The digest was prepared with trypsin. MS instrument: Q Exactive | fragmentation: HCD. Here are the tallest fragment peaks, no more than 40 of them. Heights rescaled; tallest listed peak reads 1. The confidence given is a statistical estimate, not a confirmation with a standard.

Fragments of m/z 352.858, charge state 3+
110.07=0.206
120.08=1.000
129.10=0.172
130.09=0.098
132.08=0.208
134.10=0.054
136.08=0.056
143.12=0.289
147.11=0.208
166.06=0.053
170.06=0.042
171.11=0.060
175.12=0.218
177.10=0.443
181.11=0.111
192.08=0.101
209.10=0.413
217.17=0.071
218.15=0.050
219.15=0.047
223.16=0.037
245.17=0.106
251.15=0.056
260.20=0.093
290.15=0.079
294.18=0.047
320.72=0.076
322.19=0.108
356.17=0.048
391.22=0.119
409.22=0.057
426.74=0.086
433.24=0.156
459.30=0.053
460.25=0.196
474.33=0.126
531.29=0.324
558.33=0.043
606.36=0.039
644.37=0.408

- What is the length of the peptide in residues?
  10 amino acid residues.

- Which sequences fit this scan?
  GFAHLAGLDR
Probability: 99%
Other candidates: none in contention

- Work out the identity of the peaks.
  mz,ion
110.07,immonium H
120.08,immonium F
143.12,int(GL-CO)
171.11,int(GL)
175.12,y(1)
177.10,a(2)
181.11,int(AH-CO)
209.10,int(AH)
223.16,int(HL-CO)
251.15,int(HL)
290.15,y(2)
322.19,int(AHL)
356.17,int(FAH)
391.22,y(7) 2+
426.74,y(8) 2+
460.25,y(4)
531.29,y(5)
644.37,y(6)

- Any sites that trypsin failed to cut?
  Zero.

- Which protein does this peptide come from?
  NADH dehydrogenase [ubiquinone] iron-sulfur protein 2, mitochondrial (ndufs2, F1Q4N4, Danio rerio), residues 429 to 438 (not unique: other genes encoding it, 1).

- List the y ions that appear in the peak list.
  y1, y2, y4, y5, y6, y7 and y8.